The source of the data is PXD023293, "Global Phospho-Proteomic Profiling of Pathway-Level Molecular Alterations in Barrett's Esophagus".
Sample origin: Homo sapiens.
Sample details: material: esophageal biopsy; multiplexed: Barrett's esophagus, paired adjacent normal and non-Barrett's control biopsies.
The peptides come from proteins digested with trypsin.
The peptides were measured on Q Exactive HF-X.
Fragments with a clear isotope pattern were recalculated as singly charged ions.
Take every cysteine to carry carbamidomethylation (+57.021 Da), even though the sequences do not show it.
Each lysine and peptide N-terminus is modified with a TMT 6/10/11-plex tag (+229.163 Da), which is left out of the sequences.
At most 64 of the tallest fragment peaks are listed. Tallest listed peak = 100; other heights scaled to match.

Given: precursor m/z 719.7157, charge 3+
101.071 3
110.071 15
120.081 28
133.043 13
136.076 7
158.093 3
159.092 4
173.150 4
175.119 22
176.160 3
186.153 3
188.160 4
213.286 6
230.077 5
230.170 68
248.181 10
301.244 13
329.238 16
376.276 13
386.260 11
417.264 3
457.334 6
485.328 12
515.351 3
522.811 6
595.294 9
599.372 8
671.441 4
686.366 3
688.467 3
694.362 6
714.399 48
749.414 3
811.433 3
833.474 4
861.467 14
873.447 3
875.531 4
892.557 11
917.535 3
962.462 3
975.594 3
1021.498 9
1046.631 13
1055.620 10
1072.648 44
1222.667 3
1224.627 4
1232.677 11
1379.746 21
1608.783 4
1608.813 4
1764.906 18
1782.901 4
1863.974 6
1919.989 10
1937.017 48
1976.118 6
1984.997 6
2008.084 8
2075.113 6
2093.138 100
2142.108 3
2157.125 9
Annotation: {"y1": 175.12, "y4": 688.47, "y6": 892.56, "b1": 329.24, "b2": 386.26, "b3": 485.33, "b4": 599.37, "b5": 714.40, "b6": 861.47, "b7": 1021.50, "y1-NH3": 158.09, "y2-NH3": 515.35, "y4-NH3": 671.44, "y6-NH3": 875.53, "y7-CH4SO": 975.59, "y8-CH4SO": 1072.65, "y9-CH4SO": 1232.68, "y10-CH4SO": 1379.75, "y12-CH4SO": 1608.81, "y14-CH4SO": 1764.91, "a1": 301.24, "a3": 457.33, "a6": 833.47, "p": 2157.13, "imm F": 120.08, "imm C(cam)": 133.04, "whole tag": 230.17}
Peptide call: VGVNDFCPM(ox)GFGVKR
Probability: 99%
Not ruled out: none
Calculated monoisotopic mass: 2156.1276 Da
Backbone bonds with an ion: 10 of 14
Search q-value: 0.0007
Observed mass: 2156.125 Da